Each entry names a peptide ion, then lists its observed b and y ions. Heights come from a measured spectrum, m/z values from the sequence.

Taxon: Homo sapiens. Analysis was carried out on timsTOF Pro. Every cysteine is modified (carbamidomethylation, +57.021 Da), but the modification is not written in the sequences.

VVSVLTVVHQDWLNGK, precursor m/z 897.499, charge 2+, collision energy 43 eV
moz:199.144, height:11, annotation:b2
moz:204.134, height:17, annotation:y2
moz:286.176, height:12, annotation:b3
moz:318.177, height:23, annotation:y3
moz:385.245, height:17, annotation:b4
moz:431.261, height:40, annotation:y4
moz:498.329, height:49, annotation:b5
moz:599.376, height:36, annotation:b6
moz:617.341, height:72, annotation:y5
moz:698.445, height:7, annotation:b7
moz:732.367, height:39, annotation:y6
moz:797.513, height:14, annotation:b8
moz:860.426, height:70, annotation:y7
moz:934.572, height:27, annotation:b9
moz:997.485, height:100, annotation:y8
moz:1062.631, height:28, annotation:b10
moz:1096.553, height:74, annotation:y9
moz:1177.658, height:13, annotation:b11
moz:1195.622, height:17, annotation:y10
moz:1296.670, height:37, annotation:y11
moz:1363.737, height:17, annotation:b12
moz:1409.754, height:16, annotation:y12
moz:1476.821, height:8, annotation:b13
moz:1508.822, height:7, annotation:y13
moz:1590.864, height:5, annotation:b14
moz:1595.854, height:6, annotation:y14

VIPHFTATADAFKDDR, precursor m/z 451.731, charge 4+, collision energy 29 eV
moz:290.146, height:93, annotation:y2
moz:340.672, height:98, annotation:y5^2+
moz:348.197, height:56, annotation:b6^2+
moz:376.190, height:52, annotation:y6^2+
moz:405.173, height:100, annotation:y3
moz:519.746, height:65, annotation:y9^2+
moz:527.272, height:89, annotation:b10^2+
moz:533.268, height:75, annotation:y4
moz:555.265, height:25, annotation:y10^2+
moz:605.789, height:87, annotation:y11^2+
moz:680.336, height:55, annotation:y5
moz:751.373, height:52, annotation:y6
moz:866.400, height:57, annotation:y7
moz:937.437, height:94, annotation:y8
moz:1038.485, height:68, annotation:y9
moz:1109.522, height:19, annotation:y10
moz:1210.570, height:26, annotation:y11

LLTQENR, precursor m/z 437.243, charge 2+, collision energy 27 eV
moz:289.162, height:30, annotation:y2
moz:418.204, height:23, annotation:y3
moz:546.263, height:35, annotation:y4
moz:647.311, height:100, annotation:y5
moz:699.367, height:11, annotation:b6
moz:760.395, height:28, annotation:y6

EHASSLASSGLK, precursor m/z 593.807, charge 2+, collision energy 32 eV
moz:267.109, height:100, annotation:b2
moz:338.146, height:22, annotation:b3
moz:491.282, height:56, annotation:y5
moz:562.320, height:38, annotation:y6
moz:625.294, height:17, annotation:b6
moz:675.404, height:83, annotation:y7
moz:696.331, height:53, annotation:b7
moz:762.436, height:50, annotation:y8
moz:849.468, height:55, annotation:y9
moz:920.505, height:41, annotation:y10
moz:1057.564, height:57, annotation:y11

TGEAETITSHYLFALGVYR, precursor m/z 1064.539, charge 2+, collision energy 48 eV
moz:288.119, height:85, annotation:b3
moz:338.182, height:84, annotation:y2
moz:359.156, height:58, annotation:b4
moz:437.251, height:73, annotation:y3
moz:494.272, height:100, annotation:y4
moz:589.246, height:51, annotation:b6
moz:607.356, height:44, annotation:y5
moz:678.393, height:50, annotation:y6
moz:702.330, height:36, annotation:b7
moz:803.378, height:67, annotation:b8
moz:825.462, height:63, annotation:y7
moz:890.410, height:72, annotation:b9
moz:938.546, height:87, annotation:y8
moz:1027.469, height:36, annotation:b10
moz:1101.609, height:63, annotation:y9
moz:1190.532, height:42, annotation:b11
moz:1238.668, height:7, annotation:y10
moz:1303.616, height:47, annotation:b12
moz:1325.700, height:53, annotation:y11
moz:1426.748, height:42, annotation:y12

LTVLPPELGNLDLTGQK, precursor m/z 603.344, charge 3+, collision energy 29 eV
moz:314.207, height:73, annotation:b3
moz:332.193, height:64, annotation:y3
moz:524.344, height:65, annotation:b5
moz:546.325, height:63, annotation:y5
moz:661.352, height:72, annotation:y6
moz:691.370, height:71, annotation:y13^2+
moz:747.912, height:79, annotation:y14^2+
moz:750.440, height:100, annotation:b7
moz:774.436, height:51, annotation:y7
moz:888.479, height:46, annotation:y8
moz:945.500, height:62, annotation:y9
moz:1034.588, height:55, annotation:b10
moz:1058.584, height:15, annotation:y10

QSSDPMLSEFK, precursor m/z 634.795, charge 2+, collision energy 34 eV
moz:510.256, height:100, annotation:y4
moz:623.340, height:54, annotation:y5
moz:754.380, height:57, annotation:y6
moz:851.433, height:55, annotation:y7
moz:1053.492, height:65, annotation:y9
moz:1140.524, height:41, annotation:y10

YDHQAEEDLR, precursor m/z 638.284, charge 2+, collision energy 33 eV
moz:279.098, height:21, annotation:b2
moz:288.203, height:53, annotation:y2
moz:416.156, height:57, annotation:b3
moz:532.273, height:50, annotation:y4
moz:544.215, height:43, annotation:b4
moz:615.252, height:42, annotation:b5
moz:661.315, height:61, annotation:y5
moz:732.352, height:100, annotation:y6
moz:744.295, height:34, annotation:b6
moz:860.411, height:41, annotation:y7
moz:988.364, height:21, annotation:b8
moz:997.470, height:43, annotation:y8
moz:1112.497, height:28, annotation:y9

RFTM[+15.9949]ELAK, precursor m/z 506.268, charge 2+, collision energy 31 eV
moz:218.150, height:76, annotation:y2
moz:304.177, height:44, annotation:b2
moz:405.224, height:77, annotation:b3
moz:460.277, height:61, annotation:y4
moz:552.260, height:74, annotation:b4
moz:681.302, height:100, annotation:b5
moz:708.360, height:19, annotation:y6
moz:794.387, height:41, annotation:b6
moz:865.424, height:54, annotation:b7

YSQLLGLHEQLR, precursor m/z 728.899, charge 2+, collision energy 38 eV
moz:379.161, height:61, annotation:b3
moz:416.262, height:84, annotation:y3
moz:492.245, height:66, annotation:b4
moz:545.304, height:100, annotation:y4
moz:605.329, height:64, annotation:b5
moz:662.351, height:79, annotation:b6
moz:682.363, height:59, annotation:y5
moz:775.435, height:64, annotation:b7
moz:795.447, height:63, annotation:y6
moz:852.469, height:87, annotation:y7
moz:912.494, height:34, annotation:b8
moz:965.553, height:62, annotation:y8
moz:1078.637, height:50, annotation:y9
moz:1169.595, height:61, annotation:b10
moz:1206.695, height:40, annotation:y10
moz:1293.727, height:21, annotation:y11

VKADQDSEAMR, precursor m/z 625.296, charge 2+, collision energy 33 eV
moz:228.171, height:100, annotation:b2
moz:593.271, height:88, annotation:y5
moz:708.298, height:73, annotation:y6
moz:836.357, height:92, annotation:y7
moz:951.384, height:82, annotation:y8
moz:1022.421, height:93, annotation:y9

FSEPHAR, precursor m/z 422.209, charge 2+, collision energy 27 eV
moz:235.108, height:26, annotation:b2
moz:246.156, height:24, annotation:y2
moz:364.150, height:18, annotation:b3
moz:383.215, height:56, annotation:y3
moz:480.268, height:32, annotation:y4
moz:609.310, height:71, annotation:y5
moz:696.342, height:100, annotation:y6